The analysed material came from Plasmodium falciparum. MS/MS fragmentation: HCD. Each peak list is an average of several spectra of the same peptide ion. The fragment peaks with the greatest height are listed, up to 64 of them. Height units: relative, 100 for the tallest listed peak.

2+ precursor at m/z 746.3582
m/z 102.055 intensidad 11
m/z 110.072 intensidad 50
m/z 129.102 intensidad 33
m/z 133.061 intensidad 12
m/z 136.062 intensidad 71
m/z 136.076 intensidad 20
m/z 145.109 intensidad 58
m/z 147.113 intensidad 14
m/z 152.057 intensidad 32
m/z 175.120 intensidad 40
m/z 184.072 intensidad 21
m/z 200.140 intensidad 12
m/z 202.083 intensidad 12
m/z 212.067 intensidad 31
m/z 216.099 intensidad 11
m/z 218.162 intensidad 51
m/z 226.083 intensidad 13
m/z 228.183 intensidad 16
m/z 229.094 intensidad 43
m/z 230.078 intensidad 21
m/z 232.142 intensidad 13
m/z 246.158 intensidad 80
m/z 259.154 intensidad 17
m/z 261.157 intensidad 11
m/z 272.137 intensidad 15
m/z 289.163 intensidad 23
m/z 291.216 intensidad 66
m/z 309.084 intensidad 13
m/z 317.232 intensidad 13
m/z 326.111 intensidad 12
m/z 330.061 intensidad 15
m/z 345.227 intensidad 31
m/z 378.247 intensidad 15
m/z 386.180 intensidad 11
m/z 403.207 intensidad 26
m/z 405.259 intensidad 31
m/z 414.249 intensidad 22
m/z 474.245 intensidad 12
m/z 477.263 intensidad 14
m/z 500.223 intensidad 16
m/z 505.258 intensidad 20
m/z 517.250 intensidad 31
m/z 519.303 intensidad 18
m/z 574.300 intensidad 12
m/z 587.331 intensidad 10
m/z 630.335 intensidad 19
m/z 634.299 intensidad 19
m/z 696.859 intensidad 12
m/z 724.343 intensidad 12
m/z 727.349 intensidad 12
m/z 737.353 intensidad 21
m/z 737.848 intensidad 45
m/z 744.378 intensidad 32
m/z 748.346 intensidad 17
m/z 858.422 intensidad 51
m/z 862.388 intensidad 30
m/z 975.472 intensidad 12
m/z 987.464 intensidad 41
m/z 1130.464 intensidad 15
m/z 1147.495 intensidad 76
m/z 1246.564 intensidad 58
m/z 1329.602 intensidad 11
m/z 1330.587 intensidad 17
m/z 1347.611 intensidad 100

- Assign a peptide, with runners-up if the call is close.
  - (+144.10)-TVC(+57.02)ENNINNNR: 0.99

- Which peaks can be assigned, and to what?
  175.120 = y1 | 289.163 = y2 | 403.207 = y3 | 517.250 = y4 | 630.335 = y5 | 744.378 = y6 | 858.422 = y7 | 987.464 = y8 | 1147.495 = y9 | 1246.564 = y10 | 246.158 = b1 | 345.227 = b2 | 505.258 = b3 | 634.299 = b4 | 748.346 = b5 | 862.388 = b6 | 975.472 = b7 | 272.137 = y2-NH3 | 386.180 = y3-NH3 | 500.223 = y4-NH3 | 727.349 = y6-NH3 | 1130.464 = y9-NH3 | 218.162 = a1 | 317.232 = a2 | 477.263 = a3 | 737.353 = parent-H2O++ | 737.848 = parent-NH3++ | 229.094 = int NN | 102.055 = imm E | 145.109 = cleaved tag

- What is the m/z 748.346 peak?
  Assignment for m/z 748.346: b5, i.e. the first 5 residues (TVCEN), charge 1+.

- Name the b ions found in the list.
  b1, b2, b3, b4, b5, b6 and b7.

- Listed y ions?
  y1, y2, y3, y4, y5, y6, y7, y8, y9 and y10.